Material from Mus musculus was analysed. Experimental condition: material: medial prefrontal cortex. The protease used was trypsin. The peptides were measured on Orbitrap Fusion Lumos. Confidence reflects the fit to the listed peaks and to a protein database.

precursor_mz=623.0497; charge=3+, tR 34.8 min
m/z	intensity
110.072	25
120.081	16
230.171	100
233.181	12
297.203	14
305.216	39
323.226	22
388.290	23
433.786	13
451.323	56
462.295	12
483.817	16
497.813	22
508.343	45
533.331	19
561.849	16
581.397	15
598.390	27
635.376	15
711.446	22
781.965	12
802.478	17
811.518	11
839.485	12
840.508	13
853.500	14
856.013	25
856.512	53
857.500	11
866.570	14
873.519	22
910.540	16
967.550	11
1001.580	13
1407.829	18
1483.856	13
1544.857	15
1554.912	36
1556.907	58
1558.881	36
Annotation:
451.323  y1 +K[TMTpro]
598.390  y2 +F
802.478  y4 +GF
873.519  y5 +A
1001.580  y7 +GA
866.570  b2 +[TMTpro]-K[TMTpro]E
433.786  b2++
462.295  b3++ +G
497.813  b4++ +A
533.331  b5++ +A
561.849  b6++ +G
635.376  b7++ +F
120.081  imm. F
305.216  tag ion
Proposed peptide: [TMTpro]-K[TMTpro]EGAAGFFK[TMTpro] (confidence 99%)
PTMs: a TMTpro tag on the N-terminus, a TMTpro tag on K1 and a TMTpro tag on K9
Theoretical neutral mass: 1866.1185 Da
Precursor mass error: +4.7 ppm
Matched intensity: 32%
Cleavages seen: 7 of 8
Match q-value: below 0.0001